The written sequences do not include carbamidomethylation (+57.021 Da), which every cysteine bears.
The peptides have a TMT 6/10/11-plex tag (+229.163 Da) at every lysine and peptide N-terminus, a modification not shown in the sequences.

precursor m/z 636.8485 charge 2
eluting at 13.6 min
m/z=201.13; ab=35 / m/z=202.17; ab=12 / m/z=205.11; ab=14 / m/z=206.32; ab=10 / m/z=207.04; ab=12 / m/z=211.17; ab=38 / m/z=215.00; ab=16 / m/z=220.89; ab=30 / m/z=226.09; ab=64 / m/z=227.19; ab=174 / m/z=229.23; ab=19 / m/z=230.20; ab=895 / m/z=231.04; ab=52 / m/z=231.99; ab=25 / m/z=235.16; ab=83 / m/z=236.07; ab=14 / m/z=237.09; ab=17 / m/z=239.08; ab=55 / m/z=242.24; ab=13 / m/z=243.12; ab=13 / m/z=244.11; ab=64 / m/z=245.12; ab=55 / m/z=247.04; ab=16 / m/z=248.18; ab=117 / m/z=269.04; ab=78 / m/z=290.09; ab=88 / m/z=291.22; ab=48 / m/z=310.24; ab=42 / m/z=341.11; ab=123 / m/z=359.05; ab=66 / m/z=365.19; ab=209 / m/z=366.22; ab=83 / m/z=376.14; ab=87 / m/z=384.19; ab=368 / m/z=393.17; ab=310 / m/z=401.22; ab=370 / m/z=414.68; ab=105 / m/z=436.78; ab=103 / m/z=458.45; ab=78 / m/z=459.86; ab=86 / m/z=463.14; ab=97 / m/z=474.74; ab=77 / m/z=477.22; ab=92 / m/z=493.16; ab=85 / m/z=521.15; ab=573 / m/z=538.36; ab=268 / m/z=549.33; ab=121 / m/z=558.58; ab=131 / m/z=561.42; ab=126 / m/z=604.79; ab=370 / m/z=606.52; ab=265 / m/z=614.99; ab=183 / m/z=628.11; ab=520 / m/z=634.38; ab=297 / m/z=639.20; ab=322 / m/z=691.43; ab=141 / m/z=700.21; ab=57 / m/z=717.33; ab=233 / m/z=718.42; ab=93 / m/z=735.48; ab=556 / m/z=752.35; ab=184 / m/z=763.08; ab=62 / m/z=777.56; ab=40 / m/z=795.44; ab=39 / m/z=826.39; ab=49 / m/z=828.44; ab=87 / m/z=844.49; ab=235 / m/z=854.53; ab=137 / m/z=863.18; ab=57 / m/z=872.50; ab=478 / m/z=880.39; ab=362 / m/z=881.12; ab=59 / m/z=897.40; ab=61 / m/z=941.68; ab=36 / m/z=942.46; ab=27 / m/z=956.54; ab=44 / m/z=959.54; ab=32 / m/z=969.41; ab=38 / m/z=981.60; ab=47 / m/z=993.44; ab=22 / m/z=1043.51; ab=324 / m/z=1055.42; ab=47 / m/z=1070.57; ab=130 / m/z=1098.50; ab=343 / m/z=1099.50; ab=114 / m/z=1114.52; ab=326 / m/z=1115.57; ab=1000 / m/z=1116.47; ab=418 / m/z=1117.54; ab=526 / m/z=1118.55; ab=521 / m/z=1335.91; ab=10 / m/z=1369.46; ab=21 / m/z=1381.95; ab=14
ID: YQITHPER
Confidence in the match: 99%
Modifications: only the fixed ones
Theoretical neutral mass: 1271.6825 Da
Matched intensity: 40%
Backbone bonds with an ion: 7 of 7
Protein match: Mannose-1-phosphate guanylyltransferase regulatory subunit alpha (Gmppa, Q922H4)
Protein positions: 265-272
Fragment matches:
* 401.22 = y3
* 538.36 = y4
* 639.20 = y5
* 752.35 = y6
* 880.39 = y7
* 393.17 = b1
* 521.15 = b2
* 634.38 = b3
* 735.48 = b4
* 872.50 = b5
* 436.78 = b5^2
* 969.41 = b6
* 1098.50 = b7
* 717.33 = b4-H2O
* 365.19 = a1
* 493.16 = a2
* 844.49 = a5
* 1070.57 = a7
* 628.11 = precursor-H2O^2
* 718.42 = b4-H2O M+1
* 1099.50 = b7 M+1

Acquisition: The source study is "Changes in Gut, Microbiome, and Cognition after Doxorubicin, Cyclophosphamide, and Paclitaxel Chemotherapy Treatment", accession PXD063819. Derived from Mus musculus. The enzyme used for digestion was trypsin. The instrument in this experiment was Orbitrap Eclipse. Fragment m/z values are accurate only to about 0.5.